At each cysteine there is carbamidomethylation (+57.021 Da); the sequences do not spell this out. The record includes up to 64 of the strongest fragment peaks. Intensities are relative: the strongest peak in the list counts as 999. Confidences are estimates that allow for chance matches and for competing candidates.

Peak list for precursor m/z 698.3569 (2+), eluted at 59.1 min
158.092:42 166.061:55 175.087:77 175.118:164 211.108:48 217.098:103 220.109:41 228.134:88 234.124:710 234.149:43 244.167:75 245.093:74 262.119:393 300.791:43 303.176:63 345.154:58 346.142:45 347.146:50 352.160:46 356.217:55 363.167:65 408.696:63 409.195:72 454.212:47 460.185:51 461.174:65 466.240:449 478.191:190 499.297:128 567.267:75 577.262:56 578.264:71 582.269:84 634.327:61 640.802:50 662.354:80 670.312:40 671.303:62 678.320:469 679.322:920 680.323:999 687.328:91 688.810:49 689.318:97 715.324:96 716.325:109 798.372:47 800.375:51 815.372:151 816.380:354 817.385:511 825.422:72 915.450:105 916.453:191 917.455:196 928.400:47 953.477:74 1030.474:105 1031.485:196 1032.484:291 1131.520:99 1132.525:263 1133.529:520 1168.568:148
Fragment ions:
y1	175.118
y4	499.297
y5	662.354
y6	825.422
y7	953.477
y9	1168.568
b2	228.134
y1-NH3	158.092
b2-NH3	211.108
Sequences that fit:
1) VQSQQYYPQVR	probable
Calculated monoisotopic mass: 1394.6943 Da
Share of listed intensity explained: 8%
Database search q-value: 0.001
From protein: Protein transport protein Sec31A (Sec31a, Q9Z2Q1)
Protein positions: 826-836
Neutral mass: 1394.699 Da
Residues the ladder does not order: V1-Q2, S3-Q4, P8-V10

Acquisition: The origin of the sample is Rattus norvegicus. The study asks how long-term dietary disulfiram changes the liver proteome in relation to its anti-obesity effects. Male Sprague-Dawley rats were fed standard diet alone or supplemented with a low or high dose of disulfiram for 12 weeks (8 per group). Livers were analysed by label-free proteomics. The sample: strain: Sprague-Dawley; material: liver; treatment: none (standard diet alone); dose: 0 mg/kg body weight; medium: standard diet; time: 12 weeks. Digestion: trypsin. Peptides were fragmented with HCD and the spectra were recorded on Q Exactive.